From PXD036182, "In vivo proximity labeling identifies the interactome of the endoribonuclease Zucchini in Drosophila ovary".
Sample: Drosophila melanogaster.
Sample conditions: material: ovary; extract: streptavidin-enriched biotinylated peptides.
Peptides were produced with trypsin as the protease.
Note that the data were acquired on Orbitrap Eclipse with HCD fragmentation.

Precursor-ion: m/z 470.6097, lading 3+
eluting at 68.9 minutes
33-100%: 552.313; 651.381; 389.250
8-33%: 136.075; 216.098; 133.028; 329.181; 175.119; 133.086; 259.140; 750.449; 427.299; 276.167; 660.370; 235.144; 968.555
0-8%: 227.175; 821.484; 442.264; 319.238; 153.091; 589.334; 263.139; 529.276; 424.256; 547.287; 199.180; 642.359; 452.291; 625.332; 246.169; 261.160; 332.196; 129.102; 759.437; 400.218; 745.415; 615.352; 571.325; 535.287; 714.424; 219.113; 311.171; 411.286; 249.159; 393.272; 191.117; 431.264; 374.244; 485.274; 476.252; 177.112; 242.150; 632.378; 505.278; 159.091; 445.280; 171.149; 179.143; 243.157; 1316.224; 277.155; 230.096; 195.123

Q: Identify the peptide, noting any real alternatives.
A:
#1 SQILFAVVYLTR (confidence 99%)

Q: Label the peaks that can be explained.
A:
- 136.075: imm(Y)
- 175.119: y1
- 191.117: int. FA-CO
- 199.180: int. IL-CO
- 216.098: b2
- 219.113: int. FA
- 227.175: int. IL
- 235.144: int. VY-CO
- 242.150: int. QI
- 249.159: int. YL-CO
- 259.140: y2-NH3
- 261.160: int. LF
- 263.139: int. VY
- 276.167: y2
- 277.155: int. YL
- 311.171: b3-H2O
- 329.181: b3
- 332.196: int. LFA
- 374.244: int. ILF
- 389.250: y3
- 424.256: b4-H2O
- 431.264: int. LFAV
- 442.264: b4
- 445.280: int. ILFA
- 535.287: y4-NH3
- 552.313: y4
- 571.325: b5-H2O
- 589.334: b5
- 632.378: a6
- 642.359: b6-H2O
- 651.381: y5
- 660.370: b6
- 750.449: y6
- 759.437: b7
- 821.484: y7
- 968.555: y8

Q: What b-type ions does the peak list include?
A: b2, b3, b4, b5, b6 and b7.

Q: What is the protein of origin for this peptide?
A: ER lumen protein-retaining receptor (KdelR, O76767), residues 36 to 47.

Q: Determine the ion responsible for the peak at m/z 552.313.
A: For m/z 552.313, the assignment is y4: the last 4 residues (YLTR), charge 1+.

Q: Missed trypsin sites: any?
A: Count: 0.